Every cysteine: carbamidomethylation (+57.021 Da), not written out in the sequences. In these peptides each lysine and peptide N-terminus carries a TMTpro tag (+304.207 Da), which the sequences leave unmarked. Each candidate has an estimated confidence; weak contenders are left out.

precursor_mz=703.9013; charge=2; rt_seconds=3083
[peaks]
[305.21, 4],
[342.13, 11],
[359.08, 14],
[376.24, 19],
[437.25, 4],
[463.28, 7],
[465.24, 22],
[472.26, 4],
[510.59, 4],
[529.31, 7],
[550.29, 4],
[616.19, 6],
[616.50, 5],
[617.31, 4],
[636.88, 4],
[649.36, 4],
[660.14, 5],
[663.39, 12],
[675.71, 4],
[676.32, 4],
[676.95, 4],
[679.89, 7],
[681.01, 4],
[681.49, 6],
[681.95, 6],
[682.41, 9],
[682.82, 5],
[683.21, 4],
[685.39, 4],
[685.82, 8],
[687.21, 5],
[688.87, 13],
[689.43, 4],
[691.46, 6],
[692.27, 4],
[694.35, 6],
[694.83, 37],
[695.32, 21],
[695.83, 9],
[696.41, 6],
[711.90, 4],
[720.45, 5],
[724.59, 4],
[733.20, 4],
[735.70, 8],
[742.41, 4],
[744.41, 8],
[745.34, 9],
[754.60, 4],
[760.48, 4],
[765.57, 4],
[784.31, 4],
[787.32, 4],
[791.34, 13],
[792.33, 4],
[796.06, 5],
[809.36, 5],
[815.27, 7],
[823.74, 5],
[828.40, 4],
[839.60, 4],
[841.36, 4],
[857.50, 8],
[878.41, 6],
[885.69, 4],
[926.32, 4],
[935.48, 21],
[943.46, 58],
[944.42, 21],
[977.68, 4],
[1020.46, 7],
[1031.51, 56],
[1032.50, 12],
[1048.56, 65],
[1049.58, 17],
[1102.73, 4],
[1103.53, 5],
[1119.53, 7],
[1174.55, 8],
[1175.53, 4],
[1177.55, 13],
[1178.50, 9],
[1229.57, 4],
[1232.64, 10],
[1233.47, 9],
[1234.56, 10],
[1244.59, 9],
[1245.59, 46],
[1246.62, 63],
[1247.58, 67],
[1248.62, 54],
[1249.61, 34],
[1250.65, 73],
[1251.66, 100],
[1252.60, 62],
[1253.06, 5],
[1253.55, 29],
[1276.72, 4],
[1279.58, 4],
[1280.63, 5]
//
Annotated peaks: 359.08 y3 | 472.26 y4 | 529.31 y5 | 744.41 y7 | 857.50 y8 | 1031.51 y10 | 376.24 b1 | 463.28 b2 | 550.29 b3 | 663.39 b4 | 791.34 b5 | 878.41 b6 | 935.48 b7 | 1048.56 b8 | 1232.64 b10 | 342.13 y3-NH3 | 694.83 p-H2O^2 | 792.33 b5 M+1 | 1032.50 y10 M+1 | 1049.58 b8 M+1 | 1233.47 b10 M+1
Possible sequences: {"ASSLQSGIPSR": "99%"}
Calculated monoisotopic mass: 1405.7850 Da | Measured neutral mass: 1405.788 Da

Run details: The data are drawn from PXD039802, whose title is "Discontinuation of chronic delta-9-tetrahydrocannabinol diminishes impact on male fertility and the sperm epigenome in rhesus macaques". The specimen is from Macaca mulatta. The peptides come from proteins digested with trypsin. Acquired on Orbitrap Fusion. Fragment m/z values are accurate only to about 0.5.